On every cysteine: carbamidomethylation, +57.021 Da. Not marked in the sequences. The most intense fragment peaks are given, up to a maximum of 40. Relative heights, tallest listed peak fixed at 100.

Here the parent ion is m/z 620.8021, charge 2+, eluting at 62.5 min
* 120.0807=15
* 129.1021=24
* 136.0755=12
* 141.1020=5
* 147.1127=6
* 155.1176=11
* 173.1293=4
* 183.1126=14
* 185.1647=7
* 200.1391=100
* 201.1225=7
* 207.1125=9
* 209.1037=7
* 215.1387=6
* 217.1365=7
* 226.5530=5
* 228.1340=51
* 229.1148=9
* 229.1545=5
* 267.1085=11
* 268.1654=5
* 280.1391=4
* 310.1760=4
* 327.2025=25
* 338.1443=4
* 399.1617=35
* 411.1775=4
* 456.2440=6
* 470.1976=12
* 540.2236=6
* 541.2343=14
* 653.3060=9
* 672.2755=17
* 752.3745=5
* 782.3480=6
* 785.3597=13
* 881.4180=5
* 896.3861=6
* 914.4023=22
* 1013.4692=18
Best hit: NLVEIMAAHEN
Confidence in the match: almost certain
Chemical formula: C52H85N15O18S | Calculated monoisotopic mass: 1239.5918 Da | Error: -1.7 ppm | Bonds covered: 7 of 10 | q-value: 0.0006 | Species: Fervidobacterium pennivorans | Cleavage: one end was not made by the enzyme | Residues whose order the peaks leave open: N1-L2, H9-N11
Assigned peaks:
* 120.0807=15 (none)
* 129.1021=24 (none)
* 136.0755=12 (none)
* 141.1020=5 (none)
* 147.1127=6 (none)
* 155.1176=11 (none)
* 173.1293=4 (none)
* 183.1126=14 (none)
* 185.1647=7 (none)
* 200.1391=100 (a(2))
* 201.1225=7 (none)
* 207.1125=9 (none)
* 209.1037=7 (int. AH)
* 215.1387=6 (none)
* 217.1365=7 (none)
* 226.5530=5 (none)
* 228.1340=51 (b(2))
* 229.1148=9 (none)
* 229.1545=5 (none)
* 267.1085=11 (int. HE)
* 268.1654=5 (none)
* 280.1391=4 (int. AAH)
* 310.1760=4 (b(3)-NH3)
* 327.2025=25 (b(3))
* 338.1443=4 (int. AHE)
* 399.1617=35 (y(3))
* 411.1775=4 (int. MAAH)
* 456.2440=6 (b(4))
* 470.1976=12 (y(4))
* 540.2236=6 (none)
* 541.2343=14 (y(5))
* 653.3060=9 (none)
* 672.2755=17 (y(6))
* 752.3745=5 (none)
* 782.3480=6 (none)
* 785.3597=13 (y(7))
* 881.4180=5 (none)
* 896.3861=6 (y(8)-H2O)
* 914.4023=22 (y(8))
* 1013.4692=18 (y(9))

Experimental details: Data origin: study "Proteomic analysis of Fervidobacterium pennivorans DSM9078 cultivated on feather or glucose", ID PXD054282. This one is from Fervidobacterium pennivorans DSM 9078. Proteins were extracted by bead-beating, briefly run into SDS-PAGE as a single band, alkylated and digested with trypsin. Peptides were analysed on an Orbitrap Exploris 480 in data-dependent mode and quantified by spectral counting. Recorded for this sample: strain: DSM 9078; genome: CP003260. Proteins were subjected to digestion with trypsin. Data were collected on Orbitrap Exploris 480.